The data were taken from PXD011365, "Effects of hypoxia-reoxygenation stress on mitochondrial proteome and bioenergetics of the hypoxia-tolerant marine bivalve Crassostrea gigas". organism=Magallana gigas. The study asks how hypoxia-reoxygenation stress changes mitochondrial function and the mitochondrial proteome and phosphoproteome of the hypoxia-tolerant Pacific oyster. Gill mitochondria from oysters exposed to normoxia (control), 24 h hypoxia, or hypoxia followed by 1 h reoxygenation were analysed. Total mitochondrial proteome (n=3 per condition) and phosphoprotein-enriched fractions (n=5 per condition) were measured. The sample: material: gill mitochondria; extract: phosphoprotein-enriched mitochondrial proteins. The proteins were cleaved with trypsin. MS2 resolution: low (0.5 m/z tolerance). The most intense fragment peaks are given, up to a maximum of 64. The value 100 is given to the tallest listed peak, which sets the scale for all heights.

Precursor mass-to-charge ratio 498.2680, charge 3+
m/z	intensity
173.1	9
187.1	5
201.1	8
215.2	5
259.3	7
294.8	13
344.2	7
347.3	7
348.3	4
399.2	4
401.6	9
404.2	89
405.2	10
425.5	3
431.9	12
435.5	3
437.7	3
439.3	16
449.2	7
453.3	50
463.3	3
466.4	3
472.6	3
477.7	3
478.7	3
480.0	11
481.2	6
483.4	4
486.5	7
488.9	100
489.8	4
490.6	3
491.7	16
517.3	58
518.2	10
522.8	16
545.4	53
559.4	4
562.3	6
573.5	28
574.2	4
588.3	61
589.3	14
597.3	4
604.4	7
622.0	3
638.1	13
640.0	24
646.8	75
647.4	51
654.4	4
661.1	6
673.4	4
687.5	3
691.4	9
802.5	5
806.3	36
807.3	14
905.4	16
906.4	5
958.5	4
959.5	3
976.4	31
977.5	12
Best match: TLAYLEDVAIGEAK
Certainty: 99%
Mods: none; Mass error: +0.1 ppm; Share of listed intensity explained: 69%; Bond coverage: 9 of 13; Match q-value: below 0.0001; Stretches of unproven order: T1-L2, G11-K14
Ions assigned: 187.1 -> a2; 201.1 -> y2-NH3; 215.2 -> b2; 294.8 -> y6++; 344.2 -> y7++; 401.6 -> y8++; 404.2 -> y4; 405.2 -> y4 13C; 449.2 -> b4; 453.3 -> b8++; 480.0 -> b9-H2O++; 488.9 -> b9++; 517.3 -> y5; 518.2 -> y5 13C; 522.8 -> y10++; 545.4 -> b10++; 562.3 -> b5; 588.3 -> y6; 589.3 -> y6 13C; 604.4 -> y11++; 640.0 -> y12++; 673.4 -> b6-H2O; 691.4 -> b6; 802.5 -> y8; 806.3 -> b7; 807.3 -> b7 13C; 905.4 -> b8; 906.4 -> b8 13C; 958.5 -> b9-H2O; 976.4 -> b9; 977.5 -> b9 13C